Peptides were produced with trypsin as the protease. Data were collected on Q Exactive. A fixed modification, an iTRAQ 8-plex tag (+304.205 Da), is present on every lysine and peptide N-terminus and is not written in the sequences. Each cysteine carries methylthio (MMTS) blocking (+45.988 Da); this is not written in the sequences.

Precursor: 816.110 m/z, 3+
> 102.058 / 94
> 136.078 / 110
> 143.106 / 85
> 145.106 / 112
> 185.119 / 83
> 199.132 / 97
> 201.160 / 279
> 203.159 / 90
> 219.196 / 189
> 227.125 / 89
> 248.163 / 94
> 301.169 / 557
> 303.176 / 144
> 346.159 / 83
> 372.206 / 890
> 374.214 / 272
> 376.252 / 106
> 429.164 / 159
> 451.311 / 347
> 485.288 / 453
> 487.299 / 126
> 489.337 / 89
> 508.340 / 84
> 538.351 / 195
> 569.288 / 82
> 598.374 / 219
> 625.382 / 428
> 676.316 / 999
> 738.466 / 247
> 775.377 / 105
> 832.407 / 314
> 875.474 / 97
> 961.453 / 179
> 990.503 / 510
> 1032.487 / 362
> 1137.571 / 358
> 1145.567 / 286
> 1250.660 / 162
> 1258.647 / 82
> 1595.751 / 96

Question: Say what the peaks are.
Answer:
y(1) +K 451.31
y(2) +S 538.35
y(3) +S 625.38
y(4) +L 738.47
b(1) +A 376.25
b(2) +I 489.34
b(6) 875.47
b(7) +D 990.50
b(8) +F 1137.57
b(9) +I 1250.66
b(12) +ETD 1595.75

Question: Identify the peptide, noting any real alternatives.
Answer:
- AIEEGADFIETDILSSK (confidence 0.99)

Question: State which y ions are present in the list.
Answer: y1, y2, y3 and y4.